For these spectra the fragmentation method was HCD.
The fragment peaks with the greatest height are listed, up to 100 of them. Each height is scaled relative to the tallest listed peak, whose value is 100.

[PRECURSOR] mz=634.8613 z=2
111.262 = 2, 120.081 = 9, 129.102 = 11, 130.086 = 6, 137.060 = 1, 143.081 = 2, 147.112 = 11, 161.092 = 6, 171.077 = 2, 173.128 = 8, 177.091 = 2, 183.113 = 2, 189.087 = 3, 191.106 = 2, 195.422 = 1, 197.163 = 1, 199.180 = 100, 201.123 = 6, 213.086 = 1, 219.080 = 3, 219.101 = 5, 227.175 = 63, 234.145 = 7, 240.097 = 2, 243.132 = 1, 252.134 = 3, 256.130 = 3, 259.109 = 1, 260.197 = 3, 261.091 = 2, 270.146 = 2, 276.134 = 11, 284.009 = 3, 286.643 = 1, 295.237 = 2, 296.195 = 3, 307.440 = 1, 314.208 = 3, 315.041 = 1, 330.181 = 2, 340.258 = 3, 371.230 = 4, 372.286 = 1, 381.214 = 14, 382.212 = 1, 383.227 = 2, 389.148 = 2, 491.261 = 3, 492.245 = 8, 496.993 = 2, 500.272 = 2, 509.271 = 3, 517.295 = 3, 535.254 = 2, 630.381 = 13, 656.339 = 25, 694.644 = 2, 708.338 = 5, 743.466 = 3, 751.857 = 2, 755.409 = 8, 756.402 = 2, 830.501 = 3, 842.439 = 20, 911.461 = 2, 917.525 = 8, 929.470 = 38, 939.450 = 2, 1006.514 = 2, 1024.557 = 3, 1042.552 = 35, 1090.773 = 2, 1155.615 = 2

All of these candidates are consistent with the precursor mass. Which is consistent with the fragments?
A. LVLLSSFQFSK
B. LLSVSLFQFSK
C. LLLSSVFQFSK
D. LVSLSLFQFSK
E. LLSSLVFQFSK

Answer: C (LLLSSVFQFSK). The number of matched b and y ions is 5 for A, 8 for B, 11 for C, 5 for D and 9 for E.

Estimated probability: 90%
Fragment annotation:
120.081: Imm-F
129.102: y1-H2O
130.086: y1-NH3
147.112: y1
173.128: internal LS-CO
183.113: internal LS-H2O
199.180: a2
201.123: internal LS
227.175: b2
234.145: y2
276.134: internal FQ
296.195: internal LLS-H2O
314.208: internal LLS
340.258: b3
381.214: y3
491.261: y4-H2O
492.245: y4-NH3
509.271: y4
656.339: y5
755.409: y6
842.439: y7
911.461: y8-H2O
929.470: y8
1042.552: y9